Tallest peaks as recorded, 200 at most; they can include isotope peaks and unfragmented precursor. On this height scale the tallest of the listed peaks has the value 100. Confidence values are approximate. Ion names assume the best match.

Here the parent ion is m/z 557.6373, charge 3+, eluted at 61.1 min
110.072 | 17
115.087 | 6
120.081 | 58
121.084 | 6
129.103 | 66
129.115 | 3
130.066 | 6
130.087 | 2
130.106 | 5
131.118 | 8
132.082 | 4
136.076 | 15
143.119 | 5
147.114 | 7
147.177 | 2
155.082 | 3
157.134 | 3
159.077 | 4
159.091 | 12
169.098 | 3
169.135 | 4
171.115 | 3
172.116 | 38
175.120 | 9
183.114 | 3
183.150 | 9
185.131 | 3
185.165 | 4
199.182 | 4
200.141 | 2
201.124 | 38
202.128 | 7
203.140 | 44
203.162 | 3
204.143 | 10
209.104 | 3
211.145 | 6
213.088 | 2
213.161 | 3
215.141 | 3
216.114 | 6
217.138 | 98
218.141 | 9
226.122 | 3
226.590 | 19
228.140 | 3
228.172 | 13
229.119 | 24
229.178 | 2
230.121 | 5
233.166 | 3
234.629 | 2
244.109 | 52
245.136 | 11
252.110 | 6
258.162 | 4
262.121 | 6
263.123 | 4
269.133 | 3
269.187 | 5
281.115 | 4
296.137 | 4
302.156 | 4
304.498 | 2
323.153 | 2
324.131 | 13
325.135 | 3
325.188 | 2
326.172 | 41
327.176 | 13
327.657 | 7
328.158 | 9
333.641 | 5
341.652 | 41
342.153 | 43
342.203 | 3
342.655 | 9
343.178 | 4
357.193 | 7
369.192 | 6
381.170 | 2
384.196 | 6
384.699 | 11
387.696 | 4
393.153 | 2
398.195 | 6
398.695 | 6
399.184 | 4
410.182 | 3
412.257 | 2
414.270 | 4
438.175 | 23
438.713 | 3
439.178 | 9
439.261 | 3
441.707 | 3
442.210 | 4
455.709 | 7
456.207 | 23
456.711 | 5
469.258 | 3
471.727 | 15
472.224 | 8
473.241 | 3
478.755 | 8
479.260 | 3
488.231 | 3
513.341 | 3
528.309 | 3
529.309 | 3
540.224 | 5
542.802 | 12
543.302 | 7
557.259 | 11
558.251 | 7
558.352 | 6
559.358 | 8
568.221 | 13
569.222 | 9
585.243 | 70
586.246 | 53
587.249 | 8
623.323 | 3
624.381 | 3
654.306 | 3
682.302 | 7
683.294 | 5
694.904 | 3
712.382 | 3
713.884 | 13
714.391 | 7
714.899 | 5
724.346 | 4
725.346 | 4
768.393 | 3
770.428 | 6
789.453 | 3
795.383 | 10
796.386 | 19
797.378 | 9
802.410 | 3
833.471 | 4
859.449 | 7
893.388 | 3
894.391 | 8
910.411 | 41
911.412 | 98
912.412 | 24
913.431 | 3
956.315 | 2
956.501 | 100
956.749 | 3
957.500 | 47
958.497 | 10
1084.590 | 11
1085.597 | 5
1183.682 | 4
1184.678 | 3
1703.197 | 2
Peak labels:
ion	m/z
y1 +R	175.120
y3 +FF	469.258
y7	859.449
y8 +P	956.501
y8++	478.755
y9 +K	1084.590
y9++	542.802
y12++ +GWV	713.884
y13++ +I	770.428
b2 +MI	245.136
b3 +G	302.156
b4 +W	488.231
a2	217.138
int GWV	343.178
int IGW	357.193
immonium F	120.081
immonium R	129.115
immonium Y	136.076
immonium W	159.091
immonium F isotope	121.084
a2 isotope	218.141
y8++ isotope	479.260
y9++ isotope	543.302
y12++ isotope	714.391
y12++ 2nd isotope	714.899
y8 isotope	957.500
y8 2nd isotope	958.497
y9 isotope	1085.597
ID: MIGWVKPGGYIFFR (secure)
Formula: C83H119N19O16S; Monoisotopic mass: 1669.8803 Da; Explained intensity: 27%; Neutral mass: 1669.890 Da; Residues whose order the peaks leave open: G8-I11

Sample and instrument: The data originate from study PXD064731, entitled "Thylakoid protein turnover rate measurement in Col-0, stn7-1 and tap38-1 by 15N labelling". The sample comes from Arabidopsis thaliana. Conditions of this sample: strain: Col-0; genotype: wild type; treatment: 15N metabolic labelling. Digestion: trypsin. The spectra come from Orbitrap Exploris 240, and fragmentation was by HCD.